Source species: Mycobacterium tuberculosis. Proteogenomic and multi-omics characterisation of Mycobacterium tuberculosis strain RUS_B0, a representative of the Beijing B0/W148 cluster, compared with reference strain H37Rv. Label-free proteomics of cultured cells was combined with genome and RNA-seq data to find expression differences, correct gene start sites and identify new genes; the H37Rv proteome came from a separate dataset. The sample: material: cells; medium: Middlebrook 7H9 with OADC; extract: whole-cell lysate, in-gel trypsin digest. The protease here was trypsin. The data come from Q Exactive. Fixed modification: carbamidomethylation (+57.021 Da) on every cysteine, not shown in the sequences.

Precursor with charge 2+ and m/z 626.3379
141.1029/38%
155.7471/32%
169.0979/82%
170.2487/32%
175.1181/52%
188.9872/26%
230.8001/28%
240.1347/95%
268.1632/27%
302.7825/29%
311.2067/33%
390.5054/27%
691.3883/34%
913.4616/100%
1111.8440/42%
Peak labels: 175.1181 is y1 | 913.4616 is y8 | 169.0979 is b2 | 240.1347 is b3 | 141.1029 is a2 | 268.1632 is int. PAV
Leading candidate: APAVPVDDLAQR
Conf.: 90%
PTMs: none; Elemental formula: C54H90N16O18; Calculated mass: 1250.6619 Da; Share of listed intensity explained: 58%; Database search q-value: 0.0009; Measured neutral mass: 1250.661 Da; Order taken from the database: A1-P2, P5-Q11